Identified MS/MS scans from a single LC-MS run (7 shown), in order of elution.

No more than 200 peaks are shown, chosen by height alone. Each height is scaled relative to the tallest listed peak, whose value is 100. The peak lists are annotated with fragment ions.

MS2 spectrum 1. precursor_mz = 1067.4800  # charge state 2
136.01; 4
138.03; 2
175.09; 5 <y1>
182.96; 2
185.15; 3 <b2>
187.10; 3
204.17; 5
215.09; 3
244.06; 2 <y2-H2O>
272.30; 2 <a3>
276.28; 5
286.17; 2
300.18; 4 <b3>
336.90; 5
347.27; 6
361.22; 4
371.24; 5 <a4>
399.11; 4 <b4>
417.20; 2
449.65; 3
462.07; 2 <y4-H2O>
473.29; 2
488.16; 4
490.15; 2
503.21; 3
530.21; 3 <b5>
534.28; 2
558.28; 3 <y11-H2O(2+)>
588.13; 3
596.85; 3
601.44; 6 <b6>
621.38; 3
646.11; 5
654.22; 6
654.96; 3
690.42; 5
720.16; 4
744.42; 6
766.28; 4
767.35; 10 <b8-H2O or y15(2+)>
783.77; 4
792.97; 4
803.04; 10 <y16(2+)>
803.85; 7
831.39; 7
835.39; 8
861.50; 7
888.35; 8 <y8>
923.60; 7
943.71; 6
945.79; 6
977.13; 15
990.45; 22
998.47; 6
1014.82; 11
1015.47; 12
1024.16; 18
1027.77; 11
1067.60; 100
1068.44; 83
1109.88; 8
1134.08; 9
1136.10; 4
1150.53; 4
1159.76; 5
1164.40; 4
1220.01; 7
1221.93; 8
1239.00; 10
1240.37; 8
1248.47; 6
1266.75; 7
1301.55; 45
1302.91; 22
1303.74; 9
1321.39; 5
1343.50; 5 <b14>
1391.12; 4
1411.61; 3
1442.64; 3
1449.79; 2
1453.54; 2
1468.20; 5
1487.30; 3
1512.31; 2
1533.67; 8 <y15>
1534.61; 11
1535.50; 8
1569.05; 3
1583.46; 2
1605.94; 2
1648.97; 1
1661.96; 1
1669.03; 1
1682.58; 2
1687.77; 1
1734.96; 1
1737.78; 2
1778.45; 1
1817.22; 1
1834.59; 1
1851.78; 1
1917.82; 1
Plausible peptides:
  AIDVMAPSSESSAPSHSMSSR | very likely, 90%
PTMs: none; Mass error: -0.6 ppm; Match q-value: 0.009; Protein match: Isoform 2 of Disks large-associated protein 4 (Dlgap4, B1AZP2-2); Species: Mus musculus

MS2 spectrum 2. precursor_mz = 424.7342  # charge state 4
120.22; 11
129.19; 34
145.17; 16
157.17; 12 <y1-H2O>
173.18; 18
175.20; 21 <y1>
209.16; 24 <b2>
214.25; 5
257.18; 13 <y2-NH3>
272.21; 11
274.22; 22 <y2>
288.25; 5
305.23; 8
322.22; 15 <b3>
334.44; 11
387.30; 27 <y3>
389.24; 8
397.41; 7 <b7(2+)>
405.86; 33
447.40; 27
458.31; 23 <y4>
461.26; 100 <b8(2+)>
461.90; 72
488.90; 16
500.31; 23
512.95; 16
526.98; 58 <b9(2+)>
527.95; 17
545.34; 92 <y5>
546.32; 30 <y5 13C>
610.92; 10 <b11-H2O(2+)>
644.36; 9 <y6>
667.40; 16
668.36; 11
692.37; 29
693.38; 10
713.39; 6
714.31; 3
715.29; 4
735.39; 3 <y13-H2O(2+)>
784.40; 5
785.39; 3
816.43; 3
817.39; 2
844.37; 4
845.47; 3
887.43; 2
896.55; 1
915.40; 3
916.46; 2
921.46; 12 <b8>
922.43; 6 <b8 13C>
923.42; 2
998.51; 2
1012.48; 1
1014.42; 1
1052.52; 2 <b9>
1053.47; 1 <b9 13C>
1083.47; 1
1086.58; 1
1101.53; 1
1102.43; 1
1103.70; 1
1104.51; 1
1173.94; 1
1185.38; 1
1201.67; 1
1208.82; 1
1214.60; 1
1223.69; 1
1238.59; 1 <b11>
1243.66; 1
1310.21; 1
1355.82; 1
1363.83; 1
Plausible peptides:
  HAIMRSPQMVSAIVR | near certain, 99%
PTMs: none; Mass error: +0.3 ppm; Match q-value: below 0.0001; Protein match: Catenin beta-1 (Ctnnb1, Q02248); Species: Mus musculus

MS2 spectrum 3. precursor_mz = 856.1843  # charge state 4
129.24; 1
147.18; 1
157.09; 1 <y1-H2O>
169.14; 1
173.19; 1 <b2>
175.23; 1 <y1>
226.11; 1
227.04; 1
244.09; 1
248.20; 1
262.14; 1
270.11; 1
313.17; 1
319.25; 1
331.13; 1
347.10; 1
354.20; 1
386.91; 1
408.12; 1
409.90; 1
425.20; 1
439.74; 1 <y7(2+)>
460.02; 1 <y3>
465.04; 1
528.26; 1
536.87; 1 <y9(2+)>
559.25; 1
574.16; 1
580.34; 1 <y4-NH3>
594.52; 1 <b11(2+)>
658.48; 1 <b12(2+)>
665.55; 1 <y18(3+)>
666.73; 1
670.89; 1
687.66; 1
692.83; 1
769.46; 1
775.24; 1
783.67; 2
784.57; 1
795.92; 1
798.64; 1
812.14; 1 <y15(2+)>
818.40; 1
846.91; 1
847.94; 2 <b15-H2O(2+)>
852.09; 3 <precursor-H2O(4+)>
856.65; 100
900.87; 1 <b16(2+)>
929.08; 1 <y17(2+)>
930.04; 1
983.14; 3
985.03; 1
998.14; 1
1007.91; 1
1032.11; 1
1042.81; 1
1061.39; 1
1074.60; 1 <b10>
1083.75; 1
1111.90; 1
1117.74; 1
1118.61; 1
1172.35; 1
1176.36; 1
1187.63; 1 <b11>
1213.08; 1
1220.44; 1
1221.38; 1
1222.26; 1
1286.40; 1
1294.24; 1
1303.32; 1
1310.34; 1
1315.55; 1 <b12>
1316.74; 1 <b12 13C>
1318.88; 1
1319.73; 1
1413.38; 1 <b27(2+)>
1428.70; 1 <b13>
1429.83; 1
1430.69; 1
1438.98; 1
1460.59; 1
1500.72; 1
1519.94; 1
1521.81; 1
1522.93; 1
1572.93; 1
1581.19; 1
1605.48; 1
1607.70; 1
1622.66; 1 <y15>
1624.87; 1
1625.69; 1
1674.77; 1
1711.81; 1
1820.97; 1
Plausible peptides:
  TAFGRDSLPELQLHFSPGHSTAPPPSPHRER | very likely, 90%
PTMs: none; Mass error: +0.2 ppm; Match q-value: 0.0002; Protein match: Tight junction-associated protein 1 (Tjap1, Q9DCD5); Species: Mus musculus

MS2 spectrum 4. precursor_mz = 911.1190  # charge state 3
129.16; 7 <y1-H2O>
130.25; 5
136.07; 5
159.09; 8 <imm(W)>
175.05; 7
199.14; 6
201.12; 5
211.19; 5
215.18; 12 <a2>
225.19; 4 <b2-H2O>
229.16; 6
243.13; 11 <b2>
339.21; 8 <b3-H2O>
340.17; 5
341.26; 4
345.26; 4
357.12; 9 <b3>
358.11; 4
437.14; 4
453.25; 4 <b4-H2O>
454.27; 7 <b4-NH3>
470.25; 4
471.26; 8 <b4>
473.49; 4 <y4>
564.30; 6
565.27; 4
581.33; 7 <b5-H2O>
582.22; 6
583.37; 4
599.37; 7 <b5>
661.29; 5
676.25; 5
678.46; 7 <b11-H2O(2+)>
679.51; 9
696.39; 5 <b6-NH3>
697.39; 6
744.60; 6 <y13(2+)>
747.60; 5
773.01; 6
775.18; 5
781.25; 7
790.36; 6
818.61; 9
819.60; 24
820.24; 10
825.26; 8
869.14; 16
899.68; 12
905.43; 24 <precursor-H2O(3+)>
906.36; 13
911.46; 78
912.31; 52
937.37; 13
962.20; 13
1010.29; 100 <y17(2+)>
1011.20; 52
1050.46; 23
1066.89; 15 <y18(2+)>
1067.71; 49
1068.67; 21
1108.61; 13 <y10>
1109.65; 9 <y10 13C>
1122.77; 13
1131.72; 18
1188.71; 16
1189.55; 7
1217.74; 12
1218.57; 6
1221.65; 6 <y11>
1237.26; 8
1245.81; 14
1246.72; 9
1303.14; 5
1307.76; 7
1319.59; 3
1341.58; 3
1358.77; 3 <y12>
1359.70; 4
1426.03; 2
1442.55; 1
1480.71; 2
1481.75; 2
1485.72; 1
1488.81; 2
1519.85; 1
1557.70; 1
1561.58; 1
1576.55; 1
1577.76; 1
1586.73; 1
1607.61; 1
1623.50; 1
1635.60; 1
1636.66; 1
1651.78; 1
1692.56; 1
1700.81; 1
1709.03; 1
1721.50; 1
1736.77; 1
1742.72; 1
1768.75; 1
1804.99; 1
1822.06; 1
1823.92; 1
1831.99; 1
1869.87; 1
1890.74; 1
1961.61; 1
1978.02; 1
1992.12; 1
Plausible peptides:
  ELNNQNPWTFEHIATANMFGIRK | very likely, 90%
PTMs: none; Mass error: +0.6 ppm; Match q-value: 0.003; Protein match: Large ribosomal subunit protein uL16m (Mrpl16, Q99N93); Species: Mus musculus

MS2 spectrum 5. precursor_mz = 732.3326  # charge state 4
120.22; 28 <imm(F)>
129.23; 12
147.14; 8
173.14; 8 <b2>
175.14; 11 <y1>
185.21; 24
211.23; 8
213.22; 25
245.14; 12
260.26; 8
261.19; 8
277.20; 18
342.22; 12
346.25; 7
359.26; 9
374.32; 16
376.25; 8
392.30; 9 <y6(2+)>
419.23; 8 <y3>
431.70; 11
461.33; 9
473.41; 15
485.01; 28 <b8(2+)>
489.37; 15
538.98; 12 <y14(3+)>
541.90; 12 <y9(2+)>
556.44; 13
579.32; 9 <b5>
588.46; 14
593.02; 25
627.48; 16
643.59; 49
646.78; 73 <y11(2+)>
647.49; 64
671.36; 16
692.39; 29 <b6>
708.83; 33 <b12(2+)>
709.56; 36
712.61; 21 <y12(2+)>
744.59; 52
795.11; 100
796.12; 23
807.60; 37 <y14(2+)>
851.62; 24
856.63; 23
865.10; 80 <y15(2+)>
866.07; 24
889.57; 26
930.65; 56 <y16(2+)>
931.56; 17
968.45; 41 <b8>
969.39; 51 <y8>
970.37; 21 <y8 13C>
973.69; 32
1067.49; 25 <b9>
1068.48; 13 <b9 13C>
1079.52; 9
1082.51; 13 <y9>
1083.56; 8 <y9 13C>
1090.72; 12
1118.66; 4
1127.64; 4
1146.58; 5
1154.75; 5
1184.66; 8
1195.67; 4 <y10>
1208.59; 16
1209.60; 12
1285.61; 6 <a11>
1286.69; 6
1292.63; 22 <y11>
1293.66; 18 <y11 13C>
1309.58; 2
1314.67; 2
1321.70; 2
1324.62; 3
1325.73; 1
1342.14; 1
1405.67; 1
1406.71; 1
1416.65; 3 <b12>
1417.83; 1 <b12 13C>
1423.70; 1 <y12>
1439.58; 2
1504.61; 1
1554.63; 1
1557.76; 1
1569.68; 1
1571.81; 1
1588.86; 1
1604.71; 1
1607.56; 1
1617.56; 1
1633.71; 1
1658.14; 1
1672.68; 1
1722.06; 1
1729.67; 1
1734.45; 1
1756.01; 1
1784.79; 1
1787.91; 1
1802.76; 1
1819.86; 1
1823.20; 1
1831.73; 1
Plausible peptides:
  DGKDYIFEVMDCSMPLIGEHQVEDR | near certain, 99%
PTMs: none; Mass error: +1.0 ppm; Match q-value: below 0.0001; Protein match: Synapsin-2 (Syn2, Q64332); Species: Mus musculus

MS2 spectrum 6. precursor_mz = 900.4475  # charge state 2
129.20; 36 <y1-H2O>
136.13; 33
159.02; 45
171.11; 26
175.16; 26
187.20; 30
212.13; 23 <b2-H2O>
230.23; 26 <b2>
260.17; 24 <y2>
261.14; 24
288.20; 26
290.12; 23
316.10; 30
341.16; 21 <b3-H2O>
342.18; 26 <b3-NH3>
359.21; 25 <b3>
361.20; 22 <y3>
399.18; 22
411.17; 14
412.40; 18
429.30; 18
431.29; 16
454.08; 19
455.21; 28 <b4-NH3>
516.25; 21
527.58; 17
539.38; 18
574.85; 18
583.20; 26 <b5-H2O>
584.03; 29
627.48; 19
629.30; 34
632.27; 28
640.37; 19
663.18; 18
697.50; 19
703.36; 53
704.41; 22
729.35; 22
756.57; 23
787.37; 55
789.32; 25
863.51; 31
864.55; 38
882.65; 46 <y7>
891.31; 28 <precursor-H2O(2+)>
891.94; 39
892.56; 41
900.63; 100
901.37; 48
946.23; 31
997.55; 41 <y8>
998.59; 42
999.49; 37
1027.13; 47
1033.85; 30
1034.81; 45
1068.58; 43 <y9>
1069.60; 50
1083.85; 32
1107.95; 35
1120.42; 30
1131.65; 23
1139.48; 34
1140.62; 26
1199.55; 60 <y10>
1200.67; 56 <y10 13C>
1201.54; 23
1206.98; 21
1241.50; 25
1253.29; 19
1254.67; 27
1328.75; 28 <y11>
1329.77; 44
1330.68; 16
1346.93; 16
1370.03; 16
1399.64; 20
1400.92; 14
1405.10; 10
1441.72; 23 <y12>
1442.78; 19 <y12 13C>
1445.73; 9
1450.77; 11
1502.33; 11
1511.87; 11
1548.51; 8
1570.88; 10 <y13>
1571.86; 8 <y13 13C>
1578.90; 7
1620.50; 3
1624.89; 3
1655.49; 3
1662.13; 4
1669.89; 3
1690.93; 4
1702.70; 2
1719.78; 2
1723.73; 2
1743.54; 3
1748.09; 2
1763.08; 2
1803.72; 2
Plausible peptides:
  QTELEMADLNFFTLK | near certain, 99%
PTMs: none; Mass error: -0.4 ppm; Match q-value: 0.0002; Protein match: Adenylate cyclase type 1 (Adcy1, O88444); Species: Mus musculus

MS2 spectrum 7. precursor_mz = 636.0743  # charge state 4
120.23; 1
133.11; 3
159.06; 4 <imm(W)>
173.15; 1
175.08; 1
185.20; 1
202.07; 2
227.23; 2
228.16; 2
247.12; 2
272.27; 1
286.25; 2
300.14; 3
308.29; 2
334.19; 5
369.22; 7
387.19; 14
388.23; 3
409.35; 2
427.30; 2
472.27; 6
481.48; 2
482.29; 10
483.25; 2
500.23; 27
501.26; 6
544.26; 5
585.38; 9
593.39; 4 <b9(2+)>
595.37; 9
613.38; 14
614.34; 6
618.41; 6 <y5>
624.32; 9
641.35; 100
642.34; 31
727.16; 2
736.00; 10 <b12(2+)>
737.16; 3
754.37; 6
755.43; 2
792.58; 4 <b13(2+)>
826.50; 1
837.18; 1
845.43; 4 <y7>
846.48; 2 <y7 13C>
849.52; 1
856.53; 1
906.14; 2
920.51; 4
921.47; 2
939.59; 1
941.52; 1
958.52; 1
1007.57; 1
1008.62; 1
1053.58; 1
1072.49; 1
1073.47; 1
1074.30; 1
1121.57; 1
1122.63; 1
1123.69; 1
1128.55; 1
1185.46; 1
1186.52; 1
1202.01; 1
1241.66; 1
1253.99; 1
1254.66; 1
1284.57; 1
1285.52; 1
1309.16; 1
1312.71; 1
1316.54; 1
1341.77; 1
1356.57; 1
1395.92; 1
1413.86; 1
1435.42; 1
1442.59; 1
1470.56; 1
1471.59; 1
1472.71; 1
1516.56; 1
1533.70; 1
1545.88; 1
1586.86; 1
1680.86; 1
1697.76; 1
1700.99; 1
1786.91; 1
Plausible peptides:
  HREEEDEFIVEGLLNISWGLR | near certain, 99%
PTMs: none; Mass error: +0.8 ppm; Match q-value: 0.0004; Protein match: Ras association domain-containing protein 2 (Rassf2, Q8BMS9); Species: Mus musculus

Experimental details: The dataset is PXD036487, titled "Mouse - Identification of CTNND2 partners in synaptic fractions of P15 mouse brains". The sample material stems from Mus musculus. The study seeks binding partners of the synaptic protein CTNND2 (delta-catenin) in developing synapses. Synaptic membrane fractions from postnatal day 15 mouse brains were immunoprecipitated with an anti-CTNND2 antibody or control rabbit IgG, and the bound proteins were identified by LC-MS/MS. Sample conditions: strain: Swiss; material: brain synaptic membrane fraction; time: postnatal day 15. Digest: trypsin. MS2 spectra: HCD, acquired on Orbitrap Fusion. Fragment masses are of low resolution, good to about 0.5 m/z.